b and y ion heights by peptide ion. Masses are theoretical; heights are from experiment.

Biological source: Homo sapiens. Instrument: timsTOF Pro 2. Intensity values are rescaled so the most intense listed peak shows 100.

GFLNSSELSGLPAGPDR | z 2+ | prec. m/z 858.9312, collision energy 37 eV
318.181:4 b3;
387.199:3 y3;
432.224:5 b4;
444.220:13 y4;
515.257:4 y5;
519.256:14 b5;
606.288:9 b6;
612.310:100 y6;
725.394:4 y7;
735.331:8 b7;
782.416:27 y8;
848.415:15 b8;
869.448:32 y9;
935.447:4 b9;
982.532:17 y10;
992.468:6 b10;
1105.552:25 b11;
1111.574:9 y11;
1198.606:17 y12;
1202.605:3 b12;
1273.642:9 b13;
1285.638:3 y13;
1399.681:5 y14;
1427.717:3 b15;
1512.765:3 y15;
1542.743:3 b16

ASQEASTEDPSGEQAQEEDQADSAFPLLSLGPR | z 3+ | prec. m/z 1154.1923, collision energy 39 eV
329.193:46 y3;
442.277:27 y4;
487.215:72 b5;
500.303:46 y9^2;
529.309:9 y5;
574.247:57 b6;
642.393:20 y6;
793.912:59 y15^2;
804.337:80 b8;
852.530:40 y8;
858.434:56 y16^2;
919.364:46 b9;
922.955:44 y17^2;
986.984:10 y18^2;
999.599:44 y9;
1022.503:58 y19^2;
1070.636:52 y10;
1103.449:21 b11;
1157.668:41 y11;
1179.564:100 y22^2;
1271.606:53 y24^2;
1272.695:22 y12;
1329.120:21 y25^2;
1343.732:19 y13;
1393.641:58 y26^2

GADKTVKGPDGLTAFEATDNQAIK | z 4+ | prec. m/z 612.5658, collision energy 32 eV
260.197:19 y2;
331.234:32 y3;
372.188:32 b4;
395.209:44 y7^2;
459.293:30 y4;
473.235:24 b5;
485.254:30 b10^2;
495.249:26 y9^2;
513.764:40 b11^2;
570.306:47 b12^2;
572.304:24 b6;
573.336:27 y5;
620.830:67 b13^2;
656.349:93 b14^2;
688.362:100 y6;
700.399:28 b7;
729.883:40 b15^2;
757.420:29 b8;
789.410:79 y7;
794.404:51 b16^2;
829.923:35 b17^2;
854.473:20 b9;
860.447:81 y8;
937.960:24 b19^2;
938.476:19 y18^2;
969.500:22 b10;
989.490:24 y9;
1026.521:20 b11;
1094.529:29 b22^2;
1136.558:5 y10;
1139.605:23 b12;
1308.643:4 y12;
1311.690:15 b14

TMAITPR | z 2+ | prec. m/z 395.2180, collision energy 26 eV
233.095:8 b2;
272.172:8 y2;
304.133:10 b3;
373.219:15 y3;
417.217:6 b4;
486.303:18 y4;
518.264:7 b5;
557.341:100 y5;
688.381:15 y6

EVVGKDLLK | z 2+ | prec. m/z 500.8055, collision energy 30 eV
229.118:21 b2;
260.197:20 y2;
373.281:47 y3;
488.308:41 y4;
513.303:12 b5;
616.403:22 y5;
628.330:52 b6;
673.424:100 y6;
741.414:16 b7;
772.493:93 y7;
854.498:26 b8;
871.561:8 y8

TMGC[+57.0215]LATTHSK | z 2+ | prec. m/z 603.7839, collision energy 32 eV
233.095:27 b2;
234.145:27 y2;
290.117:32 b3;
371.204:14 y3;
450.148:23 b4;
472.251:39 y4;
563.232:9 b5;
573.299:22 y5;
634.269:26 b6;
644.336:43 y6;
757.420:56 y7;
917.451:3 y8;
973.423:8 b9;
974.472:100 y9;
1060.455:3 b10;
1105.513:16 y10

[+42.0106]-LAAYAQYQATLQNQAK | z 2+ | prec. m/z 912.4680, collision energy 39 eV
532.277:85 b5;
588.310:57 y5;
701.394:63 y6;
1123.542:100 b10;
1236.626:57 b11;
1478.727:60 b13

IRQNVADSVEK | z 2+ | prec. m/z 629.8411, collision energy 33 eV
276.155:59 y2;
462.256:74 y4;
611.362:50 b5;
797.426:100 b7;
861.431:60 y8;
884.458:16 b8;
983.527:30 b9;
989.490:34 y9;
1112.569:7 b10

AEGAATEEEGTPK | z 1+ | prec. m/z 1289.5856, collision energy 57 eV
329.146:66 b4;
402.235:54 y4;
531.277:100 y5;
630.273:60 b7;
660.320:48 y6;
759.316:33 b8;
789.362:19 y7;
888.358:94 b9;
890.410:58 y8;
1046.427:69 b11;
1089.506:15 y11

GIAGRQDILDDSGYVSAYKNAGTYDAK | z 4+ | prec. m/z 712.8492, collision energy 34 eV
333.177:41 y3;
349.683:30 b7^2;
406.225:86 b8^2;
455.272:60 b5;
484.246:43 y9^2;
496.240:24 y4;
520.280:35 b10^2;
565.777:36 y10^2;
577.794:28 b11^2;
583.331:26 b6;
597.288:24 y5;
601.296:38 y11^2;
644.812:36 y12^2;
654.309:19 y6;
694.346:40 y13^2;
698.358:79 b7;
725.346:27 y7;
775.878:65 y14^2;
804.389:100 y15^2;
811.442:48 b8;
839.389:25 y8;
847.905:54 y16^2;
905.418:47 y17^2;
924.526:13 b9;
962.932:94 y18^2;
967.484:18 y9;
1005.500:7 b19^2;
1019.474:47 y19^2;
1039.553:20 b10;
1130.548:12 y10;
1133.529:15 y21^2;
1201.585:6 y11;
1288.617:29 y12;
1298.634:37 b13;
1387.685:16 y13;
1607.770:13 y15

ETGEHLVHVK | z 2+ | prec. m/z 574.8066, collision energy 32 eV
231.098:34 b2;
246.181:15 y2;
288.119:24 b3;
383.240:56 y3;
417.162:33 b4;
482.309:45 y4;
554.221:5 b5;
595.393:80 y5;
667.305:96 b6;
732.452:40 y6;
766.373:59 b7;
861.494:18 y7;
903.432:100 b8;
918.516:84 y8;
1002.500:15 b9;
1019.563:10 y9

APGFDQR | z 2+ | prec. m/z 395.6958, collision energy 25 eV
226.119:6 b3;
303.178:11 y2;
418.204:5 y3;
488.214:8 b5;
565.273:8 y4;
622.294:100 y5;
719.347:13 y6

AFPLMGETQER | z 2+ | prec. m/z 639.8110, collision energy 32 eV
316.166:56 b3;
429.250:48 b4;
533.268:29 y4;
560.290:23 b5;
662.310:8 y5;
719.332:90 y6;
847.402:43 b8;
850.372:52 y7;
963.456:44 y8;
1060.509:100 y9